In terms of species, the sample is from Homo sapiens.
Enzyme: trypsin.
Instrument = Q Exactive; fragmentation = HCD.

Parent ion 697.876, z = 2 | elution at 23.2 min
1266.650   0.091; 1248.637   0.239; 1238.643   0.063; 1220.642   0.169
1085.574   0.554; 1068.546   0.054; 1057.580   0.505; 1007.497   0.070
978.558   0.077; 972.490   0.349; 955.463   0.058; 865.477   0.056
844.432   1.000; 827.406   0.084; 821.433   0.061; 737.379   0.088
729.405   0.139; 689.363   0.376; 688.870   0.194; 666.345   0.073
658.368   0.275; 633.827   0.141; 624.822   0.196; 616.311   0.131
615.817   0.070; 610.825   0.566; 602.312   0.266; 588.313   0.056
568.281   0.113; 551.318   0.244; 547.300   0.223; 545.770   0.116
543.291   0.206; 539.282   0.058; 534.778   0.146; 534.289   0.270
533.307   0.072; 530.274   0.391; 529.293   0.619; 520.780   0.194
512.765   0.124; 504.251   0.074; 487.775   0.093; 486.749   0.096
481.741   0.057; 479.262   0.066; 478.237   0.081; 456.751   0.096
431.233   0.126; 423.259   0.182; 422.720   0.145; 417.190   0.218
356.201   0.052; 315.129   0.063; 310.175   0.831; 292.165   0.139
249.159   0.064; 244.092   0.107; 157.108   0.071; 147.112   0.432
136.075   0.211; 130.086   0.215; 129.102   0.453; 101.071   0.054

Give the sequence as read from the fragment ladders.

Since the precursor at m/z 697.876 has charge 2+, its neutral mass is 1393.737 Da.

y ladder, starting at 19.018 for water plus a proton, read from the C-terminus:
y1 147.112: +128.094 = K
y2 310.175: +163.063 = Y
y3 423.259: +113.084 = L/I
y4 551.318: +128.059 = Q
y5 666.345: +115.027 = D
y6 737.379: +71.034 = A
y7 865.477: +128.098 = K
y8 978.558: +113.081 = L/I
y10 1238.643: +260.085 = possibly E + M
MH+ exceeds the last y ion by 156.10, corresponding to R

b series, N-terminal residue first, counted from a proton (1.007):
b 417.190: +416.183 = an unassigned stretch
b 530.274: +113.084 = L/I
b 658.368: +128.094 = K
b 729.405: +71.037 = A
b 844.432: +115.027 = D
b 972.490: +128.058 = Q
b 1085.574: +113.084 = L/I
b 1248.637: +163.063 = Y
Difference between MH+ less water and the last b ion: 128.10 = K

Reading, N- to C-terminus: R[gap 260.085]LKADQLYK (unresolved stretches are given as masses). L = Leu or Ile.

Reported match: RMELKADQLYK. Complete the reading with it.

260.085 = ME (calculated 260.083)
Peptide mass: 1393.739 Da (calculated).

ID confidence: 0.99
Fragment matches:
- Q immonium, 101.071
- y1-H2O+, 129.102
- y1-NH3+, 130.086
- Y immonium, 136.075
- y1+, 147.112
- int DQ, 244.092
- y2-H2O+, 292.165
- y2+, 310.175
- int ADQ, 315.129
- b6-H2O++, 356.201
- b3+, 417.190
- b7++, 422.720
- y3+, 423.259
- b8-NH3++, 478.237
- b8++, 486.749
- b4+, 530.274
- y4-H2O+, 533.307
- y4-NH3+, 534.289
- b9-NH3++, 534.778
- b9++, 543.291
- y4+, 551.318
- y10-H2O++, 610.825
- b10-H2O++, 615.817
- b10-NH3++, 616.311
- b10++, 624.822
- b5+, 658.368
- y5+, 666.345
- parent-H2O++, 688.870
- parent-NH3++, 689.363
- b6+, 729.405
- y6+, 737.379
- b7-NH3+, 827.406
- b7+, 844.432
- y7+, 865.477
- b8-NH3+, 955.463
- b8+, 972.490
- y8+, 978.558
- a9+, 1057.580
- b9-NH3+, 1068.546
- b9+, 1085.574
- a10+, 1220.642
- y10+, 1238.643
- b10+, 1248.637